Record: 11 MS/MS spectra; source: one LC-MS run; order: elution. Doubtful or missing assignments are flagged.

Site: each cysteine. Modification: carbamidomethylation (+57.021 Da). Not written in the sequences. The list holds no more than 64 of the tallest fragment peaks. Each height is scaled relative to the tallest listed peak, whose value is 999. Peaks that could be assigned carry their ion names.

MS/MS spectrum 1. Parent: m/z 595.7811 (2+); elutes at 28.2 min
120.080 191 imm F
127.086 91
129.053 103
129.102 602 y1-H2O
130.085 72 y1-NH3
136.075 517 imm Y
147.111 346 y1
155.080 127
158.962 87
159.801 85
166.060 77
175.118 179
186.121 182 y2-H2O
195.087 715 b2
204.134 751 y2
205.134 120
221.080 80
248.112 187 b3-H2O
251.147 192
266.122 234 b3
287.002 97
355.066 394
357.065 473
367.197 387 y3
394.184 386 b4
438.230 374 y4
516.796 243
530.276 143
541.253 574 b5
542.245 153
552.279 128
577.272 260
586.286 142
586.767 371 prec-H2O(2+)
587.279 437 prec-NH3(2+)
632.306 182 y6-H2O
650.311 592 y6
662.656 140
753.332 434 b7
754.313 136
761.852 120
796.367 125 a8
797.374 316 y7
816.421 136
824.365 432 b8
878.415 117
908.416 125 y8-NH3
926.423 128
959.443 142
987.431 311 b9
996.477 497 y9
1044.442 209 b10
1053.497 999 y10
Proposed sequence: HGAQFPDAYGK
Confidence in the match: firm
Also possible: none
Modified residues: none
Explained intensity: 72%
Neutral mass: 1189.548 Da
Residues the ladder does not order: P6-D7

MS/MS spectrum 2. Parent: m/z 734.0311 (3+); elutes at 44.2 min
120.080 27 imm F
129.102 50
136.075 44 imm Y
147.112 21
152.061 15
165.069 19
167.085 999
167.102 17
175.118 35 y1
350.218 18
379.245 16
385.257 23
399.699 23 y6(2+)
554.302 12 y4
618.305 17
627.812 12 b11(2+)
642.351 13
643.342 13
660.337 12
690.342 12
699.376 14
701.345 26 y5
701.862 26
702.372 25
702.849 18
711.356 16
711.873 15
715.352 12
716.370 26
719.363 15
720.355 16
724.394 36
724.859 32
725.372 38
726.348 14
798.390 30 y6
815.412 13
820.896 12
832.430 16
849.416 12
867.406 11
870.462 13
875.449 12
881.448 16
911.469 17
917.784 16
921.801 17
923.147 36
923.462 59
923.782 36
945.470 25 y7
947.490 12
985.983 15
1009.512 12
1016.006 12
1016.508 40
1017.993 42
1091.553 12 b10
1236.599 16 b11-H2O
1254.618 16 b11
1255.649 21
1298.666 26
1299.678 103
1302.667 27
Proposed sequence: NKDHPAFAPLYFPM(ox)ELHR picked at isotope +1
Confidence in the match: fair
Also possible: none
Neutral mass: 2199.071 Da (M+1 peak)

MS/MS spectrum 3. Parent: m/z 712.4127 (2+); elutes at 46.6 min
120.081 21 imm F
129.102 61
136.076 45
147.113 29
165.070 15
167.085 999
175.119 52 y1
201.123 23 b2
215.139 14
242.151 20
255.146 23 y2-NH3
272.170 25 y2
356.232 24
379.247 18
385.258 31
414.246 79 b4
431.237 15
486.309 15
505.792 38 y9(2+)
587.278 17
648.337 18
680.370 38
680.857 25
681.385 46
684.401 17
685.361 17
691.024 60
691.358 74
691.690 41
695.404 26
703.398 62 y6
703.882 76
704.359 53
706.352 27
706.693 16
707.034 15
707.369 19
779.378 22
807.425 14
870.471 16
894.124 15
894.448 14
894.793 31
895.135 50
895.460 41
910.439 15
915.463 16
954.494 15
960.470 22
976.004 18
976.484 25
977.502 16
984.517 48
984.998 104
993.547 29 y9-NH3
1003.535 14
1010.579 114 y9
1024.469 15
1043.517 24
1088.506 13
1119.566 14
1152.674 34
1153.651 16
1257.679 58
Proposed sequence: LSGRPPLGFLNPR
Confidence in the match: fair
Also possible: none
Neutral mass: 1422.811 Da

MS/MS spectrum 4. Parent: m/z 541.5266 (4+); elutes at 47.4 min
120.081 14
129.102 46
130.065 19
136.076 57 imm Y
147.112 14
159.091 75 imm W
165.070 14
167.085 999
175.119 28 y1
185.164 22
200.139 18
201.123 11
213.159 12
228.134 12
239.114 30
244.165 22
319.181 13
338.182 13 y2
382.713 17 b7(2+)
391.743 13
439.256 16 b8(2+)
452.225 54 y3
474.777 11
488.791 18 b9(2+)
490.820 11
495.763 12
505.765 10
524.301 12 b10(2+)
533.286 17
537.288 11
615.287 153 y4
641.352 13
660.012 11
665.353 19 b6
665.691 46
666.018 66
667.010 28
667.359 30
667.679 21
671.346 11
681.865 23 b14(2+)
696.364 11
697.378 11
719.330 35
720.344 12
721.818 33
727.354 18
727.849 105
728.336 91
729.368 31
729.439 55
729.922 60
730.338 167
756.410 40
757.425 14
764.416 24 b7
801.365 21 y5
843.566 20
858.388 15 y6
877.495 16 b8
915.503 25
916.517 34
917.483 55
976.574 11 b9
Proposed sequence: GGKHWVVIVAGSNGWYNYR
Confidence in the match: firm
Also possible: none
Modified residues: none
Explained intensity: 19%
Neutral mass: 2162.077 Da
Residues the ladder does not order: G1-V6, G11-N13

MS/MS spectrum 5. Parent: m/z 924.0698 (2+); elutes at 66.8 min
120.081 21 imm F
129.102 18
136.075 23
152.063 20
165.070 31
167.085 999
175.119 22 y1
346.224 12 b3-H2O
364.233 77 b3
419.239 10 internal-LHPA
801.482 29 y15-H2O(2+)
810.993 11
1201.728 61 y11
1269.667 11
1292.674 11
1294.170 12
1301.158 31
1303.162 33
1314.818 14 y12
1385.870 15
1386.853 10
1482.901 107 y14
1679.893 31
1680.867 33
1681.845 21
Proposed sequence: LLHPALPLLLGATLTFR picked at isotope +1
Confidence in the match: good
Also possible: none
Modified residues: none
Explained intensity: 21%
Neutral mass: 1846.125 Da (M+1 peak)
Residues the ladder does not order: L1-H3, P4-A5, P7-F16

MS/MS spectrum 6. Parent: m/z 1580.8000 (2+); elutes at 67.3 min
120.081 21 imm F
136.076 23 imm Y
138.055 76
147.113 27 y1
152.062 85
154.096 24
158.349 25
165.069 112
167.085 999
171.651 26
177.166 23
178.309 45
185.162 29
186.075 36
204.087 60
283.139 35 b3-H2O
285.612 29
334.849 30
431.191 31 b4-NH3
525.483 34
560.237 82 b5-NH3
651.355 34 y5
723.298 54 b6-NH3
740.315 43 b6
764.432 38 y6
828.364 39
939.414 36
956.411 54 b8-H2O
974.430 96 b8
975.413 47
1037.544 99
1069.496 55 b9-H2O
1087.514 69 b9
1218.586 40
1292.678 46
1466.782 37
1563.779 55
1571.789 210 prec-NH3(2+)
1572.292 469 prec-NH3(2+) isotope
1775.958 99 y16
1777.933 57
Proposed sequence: QATFEYSFIPAEPMGGRPFGLVINLNYK picked at isotope +1
Confidence in the match: good
Also possible: none
Modified residues: none
Explained intensity: 41%
Neutral mass: 3159.585 Da (M+1 peak)
Residues the ladder does not order: Q1-Y6, S7-F8, P10-E12, P13-V22, N24-Y27

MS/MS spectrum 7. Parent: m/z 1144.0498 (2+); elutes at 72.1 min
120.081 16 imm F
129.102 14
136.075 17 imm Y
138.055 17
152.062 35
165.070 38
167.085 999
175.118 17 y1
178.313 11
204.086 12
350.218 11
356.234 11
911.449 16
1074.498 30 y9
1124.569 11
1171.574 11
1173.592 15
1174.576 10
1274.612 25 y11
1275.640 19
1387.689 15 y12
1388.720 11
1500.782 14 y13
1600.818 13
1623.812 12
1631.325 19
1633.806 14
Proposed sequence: TFSTSMMLLTVYGGYLCSVR picked at isotope +1
Confidence in the match: good
Also possible: none
Modified residues: only the fixed ones
Explained intensity: 9%
Neutral mass: 2286.085 Da (M+1 peak)
Residues the ladder does not order: T1-M7, T10-V11, Y12-V19

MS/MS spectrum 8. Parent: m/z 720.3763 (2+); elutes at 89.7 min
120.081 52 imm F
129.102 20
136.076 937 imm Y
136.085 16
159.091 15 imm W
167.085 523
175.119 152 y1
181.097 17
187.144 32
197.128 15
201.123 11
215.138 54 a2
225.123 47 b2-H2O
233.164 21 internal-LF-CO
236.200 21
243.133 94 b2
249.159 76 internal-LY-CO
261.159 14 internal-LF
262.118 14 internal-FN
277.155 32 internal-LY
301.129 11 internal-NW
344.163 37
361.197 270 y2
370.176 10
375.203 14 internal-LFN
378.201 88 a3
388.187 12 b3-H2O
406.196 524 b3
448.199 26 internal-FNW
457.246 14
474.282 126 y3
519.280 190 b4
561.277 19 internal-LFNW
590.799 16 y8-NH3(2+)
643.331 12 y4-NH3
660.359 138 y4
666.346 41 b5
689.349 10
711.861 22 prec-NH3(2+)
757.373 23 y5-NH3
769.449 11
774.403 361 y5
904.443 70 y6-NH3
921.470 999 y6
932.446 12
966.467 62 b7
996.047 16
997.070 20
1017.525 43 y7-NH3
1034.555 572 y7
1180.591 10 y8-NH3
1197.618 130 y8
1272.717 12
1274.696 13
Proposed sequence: (fo)-TLYLFNWIWR
Confidence in the match: good
Also possible: none
Modified residues: formylation on the N-terminus
Explained intensity: 87%
Neutral mass: 1438.738 Da
Residues the ladder does not order: T1-L2

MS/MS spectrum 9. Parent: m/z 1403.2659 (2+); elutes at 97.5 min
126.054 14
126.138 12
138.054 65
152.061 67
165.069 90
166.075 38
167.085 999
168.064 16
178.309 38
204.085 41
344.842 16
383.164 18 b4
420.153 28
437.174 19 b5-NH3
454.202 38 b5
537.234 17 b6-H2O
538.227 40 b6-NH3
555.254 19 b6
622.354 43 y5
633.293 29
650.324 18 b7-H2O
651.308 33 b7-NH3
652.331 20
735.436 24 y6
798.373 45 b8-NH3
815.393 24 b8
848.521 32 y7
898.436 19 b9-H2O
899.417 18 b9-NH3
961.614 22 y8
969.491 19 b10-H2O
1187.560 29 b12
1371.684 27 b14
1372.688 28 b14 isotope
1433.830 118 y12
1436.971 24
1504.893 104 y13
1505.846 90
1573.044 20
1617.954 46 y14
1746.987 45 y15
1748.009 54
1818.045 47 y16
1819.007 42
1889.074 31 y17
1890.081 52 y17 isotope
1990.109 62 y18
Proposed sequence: GPNNATLFTAAEIAPFVEILLTNLFK picked at isotope +1
Confidence in the match: firm
Also possible: none
Modified residues: none
Explained intensity: 38%
Neutral mass: 2804.517 Da (M+1 peak)
Residues the ladder does not order: G1-N4, L7-F8, P15-E18, T22-K26

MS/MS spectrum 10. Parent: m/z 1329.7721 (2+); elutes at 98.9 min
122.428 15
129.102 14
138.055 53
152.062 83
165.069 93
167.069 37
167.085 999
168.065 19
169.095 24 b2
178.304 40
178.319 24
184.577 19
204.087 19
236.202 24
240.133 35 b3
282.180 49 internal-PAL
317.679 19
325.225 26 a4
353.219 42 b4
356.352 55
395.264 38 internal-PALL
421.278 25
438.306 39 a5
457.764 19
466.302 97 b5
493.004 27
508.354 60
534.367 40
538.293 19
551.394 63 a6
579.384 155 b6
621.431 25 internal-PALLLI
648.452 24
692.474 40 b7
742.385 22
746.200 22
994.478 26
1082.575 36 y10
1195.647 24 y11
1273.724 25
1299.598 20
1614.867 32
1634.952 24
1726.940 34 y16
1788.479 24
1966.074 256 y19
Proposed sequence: APALLLIPAALASFILAFGTGVEFVR picked at isotope +1
Confidence in the match: good
Also possible: none
Modified residues: none
Explained intensity: 34%
Neutral mass: 2657.530 Da (M+1 peak)
Residues the ladder does not order: A1-P2, P8-A10, L11-I15, A17-R26

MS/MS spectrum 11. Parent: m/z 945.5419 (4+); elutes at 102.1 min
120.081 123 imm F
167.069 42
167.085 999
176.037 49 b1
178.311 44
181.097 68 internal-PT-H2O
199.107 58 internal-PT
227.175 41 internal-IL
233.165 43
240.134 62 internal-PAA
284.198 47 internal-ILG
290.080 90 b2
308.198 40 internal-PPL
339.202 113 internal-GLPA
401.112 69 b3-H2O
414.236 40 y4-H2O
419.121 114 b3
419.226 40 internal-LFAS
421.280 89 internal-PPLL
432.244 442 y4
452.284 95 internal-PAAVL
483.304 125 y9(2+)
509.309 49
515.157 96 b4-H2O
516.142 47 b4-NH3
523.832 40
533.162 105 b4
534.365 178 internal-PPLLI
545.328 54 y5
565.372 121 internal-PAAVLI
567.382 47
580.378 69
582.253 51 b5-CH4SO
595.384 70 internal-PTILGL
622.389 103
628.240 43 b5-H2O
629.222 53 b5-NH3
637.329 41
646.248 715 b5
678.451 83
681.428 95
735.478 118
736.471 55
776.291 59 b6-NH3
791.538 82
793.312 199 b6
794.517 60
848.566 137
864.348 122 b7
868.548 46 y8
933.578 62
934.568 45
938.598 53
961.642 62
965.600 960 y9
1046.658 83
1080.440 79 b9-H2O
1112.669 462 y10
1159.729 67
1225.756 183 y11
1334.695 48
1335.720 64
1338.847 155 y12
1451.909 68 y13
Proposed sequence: (fo)-M(ox)NENLFASFIAPTILGLPAAVLIILFPPLLIPTSK
Confidence in the match: speculative
Also possible: none
Neutral mass: 3778.138 Da

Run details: Species: Homo sapiens. The protease used was trypsin. Note that the data were acquired on Orbitrap Fusion Lumos with HCD fragmentation.